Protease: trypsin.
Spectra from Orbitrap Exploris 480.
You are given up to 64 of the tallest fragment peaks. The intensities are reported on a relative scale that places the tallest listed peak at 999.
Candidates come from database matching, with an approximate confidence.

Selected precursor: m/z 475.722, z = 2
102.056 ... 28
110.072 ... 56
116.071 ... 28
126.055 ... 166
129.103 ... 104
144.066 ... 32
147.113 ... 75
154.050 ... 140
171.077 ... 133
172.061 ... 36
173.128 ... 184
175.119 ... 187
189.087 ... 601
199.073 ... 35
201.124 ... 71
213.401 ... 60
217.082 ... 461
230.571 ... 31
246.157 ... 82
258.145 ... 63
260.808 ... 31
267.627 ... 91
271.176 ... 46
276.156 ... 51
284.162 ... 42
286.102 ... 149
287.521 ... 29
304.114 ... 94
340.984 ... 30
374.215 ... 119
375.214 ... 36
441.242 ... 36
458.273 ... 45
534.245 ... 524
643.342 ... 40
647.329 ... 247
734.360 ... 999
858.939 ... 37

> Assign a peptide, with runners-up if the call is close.
SESLC[Carbamidomethyl]QAR - high, 99%

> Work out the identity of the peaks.
E immonium = 102.056; int(SL-CO) = 173.128; y1 = 175.119; a2 = 189.087; b2-H2O = 199.073; int(SL) = 201.124; b2 = 217.082; y2 = 246.157; y4 2+ = 267.627; b3-H2O = 286.102; b3 = 304.114; y3 = 374.215; y4 = 534.245; y5 = 647.329; y6 = 734.360

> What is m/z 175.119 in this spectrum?
At m/z 175.119: y1, corresponding to the last residue (R), charge 1+.

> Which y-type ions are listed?
y1, y2, y3, y4, y5 and y6.

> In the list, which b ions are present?
b2 and b3.